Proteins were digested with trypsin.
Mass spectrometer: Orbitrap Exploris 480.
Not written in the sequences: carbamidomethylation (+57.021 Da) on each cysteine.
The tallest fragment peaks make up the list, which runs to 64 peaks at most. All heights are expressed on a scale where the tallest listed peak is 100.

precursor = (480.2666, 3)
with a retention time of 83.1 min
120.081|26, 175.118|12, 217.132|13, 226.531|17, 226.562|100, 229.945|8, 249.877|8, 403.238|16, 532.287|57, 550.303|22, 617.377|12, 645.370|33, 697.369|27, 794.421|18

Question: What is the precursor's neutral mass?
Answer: (m/z − 1.00728) × 3 = 1437.778 Da.

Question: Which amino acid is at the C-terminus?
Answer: R, arginine.

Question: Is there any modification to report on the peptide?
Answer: Nope.

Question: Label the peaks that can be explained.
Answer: y1 = 175.118, y4 = 550.303, y5 = 697.369, y6 = 794.421, b3 = 403.238, b4 = 532.287, b5 = 645.370, b2-NH3++ = 120.081, a5 = 617.377

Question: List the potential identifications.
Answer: RVFELPFFVER
P(correct): 0.99

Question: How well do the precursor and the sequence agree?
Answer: Against the calculated m/z of 480.2662, the error is +0.8 ppm.

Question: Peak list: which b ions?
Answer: b3, b4 and b5.

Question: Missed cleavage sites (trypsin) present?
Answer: 1, after R1.